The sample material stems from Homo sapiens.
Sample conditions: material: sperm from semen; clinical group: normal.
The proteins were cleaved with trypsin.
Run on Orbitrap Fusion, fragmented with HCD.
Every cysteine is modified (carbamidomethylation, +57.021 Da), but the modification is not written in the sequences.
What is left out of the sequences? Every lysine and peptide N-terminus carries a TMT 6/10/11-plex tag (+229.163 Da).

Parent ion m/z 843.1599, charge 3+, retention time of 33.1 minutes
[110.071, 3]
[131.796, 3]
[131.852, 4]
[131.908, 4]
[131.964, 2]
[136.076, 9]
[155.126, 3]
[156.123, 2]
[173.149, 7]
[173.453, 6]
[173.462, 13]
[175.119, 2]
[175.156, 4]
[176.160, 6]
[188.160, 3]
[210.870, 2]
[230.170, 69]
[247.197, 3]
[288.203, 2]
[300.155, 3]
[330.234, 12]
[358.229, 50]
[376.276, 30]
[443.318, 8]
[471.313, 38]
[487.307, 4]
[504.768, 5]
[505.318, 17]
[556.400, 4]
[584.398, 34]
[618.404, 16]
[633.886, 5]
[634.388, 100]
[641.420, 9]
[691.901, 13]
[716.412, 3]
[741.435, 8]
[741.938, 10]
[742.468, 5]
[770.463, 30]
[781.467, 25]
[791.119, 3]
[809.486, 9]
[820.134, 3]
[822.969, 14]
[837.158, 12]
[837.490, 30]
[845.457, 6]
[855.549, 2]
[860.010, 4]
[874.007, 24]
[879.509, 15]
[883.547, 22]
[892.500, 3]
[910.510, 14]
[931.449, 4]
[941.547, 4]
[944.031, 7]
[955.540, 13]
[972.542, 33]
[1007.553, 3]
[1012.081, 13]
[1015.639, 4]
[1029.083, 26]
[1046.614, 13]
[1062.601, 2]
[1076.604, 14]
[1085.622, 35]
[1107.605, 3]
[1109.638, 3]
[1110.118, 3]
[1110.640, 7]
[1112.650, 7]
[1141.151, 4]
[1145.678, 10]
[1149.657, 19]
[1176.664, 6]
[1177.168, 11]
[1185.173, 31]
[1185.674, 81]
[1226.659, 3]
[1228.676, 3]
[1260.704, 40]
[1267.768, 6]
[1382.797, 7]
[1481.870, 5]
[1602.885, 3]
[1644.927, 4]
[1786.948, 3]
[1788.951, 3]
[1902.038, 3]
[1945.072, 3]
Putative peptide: QLLGELYVDKEYLEK (confidence 0.99)
Calculated mass: 2526.4554 Da | Mass error: +1.0 ppm | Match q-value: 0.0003 | From protein: Outer dynein arm-docking complex subunit 4 (ODAD4, Q96NG3) | Location: 189-203 | Taxon: Homo sapiens | Precursor neutral mass: 2526.458 Da
Peak assignments: immonium Y 136.076, intact tag 230.170, int(LGE) 300.155, a1 330.234, b1 358.229, y1 376.276, a2 443.318, b2 471.313, y2-H2O 487.307, y2 505.318, a3 556.400, b3 584.398, y3 618.404, y6(2+) 634.388, b4 641.420, y7(2+) 691.901, y8(2+) 741.435, y8(2+) isotope 741.938, a5 742.468, b5 770.463, y4 781.467, b10(2+) 809.486, y9(2+) 822.969, precursor-H2O(3+) 837.158, precursor-NH3(3+) 837.490, a6 855.549, b11(2+) 874.007, y10(2+) 879.509, b6 883.547, y5-H2O 892.500, y5 910.510, y11(2+) 944.031, b12(2+) 955.540, y12(2+) 972.542, b13(2+) 1012.081, y13(2+) 1029.083, b7 1046.614, b14(2+) 1076.604, y14(2+) 1085.622, b8 1145.678, b9 1260.704, y6 1267.768, y7 1382.797, y8 1481.870, y9 1644.927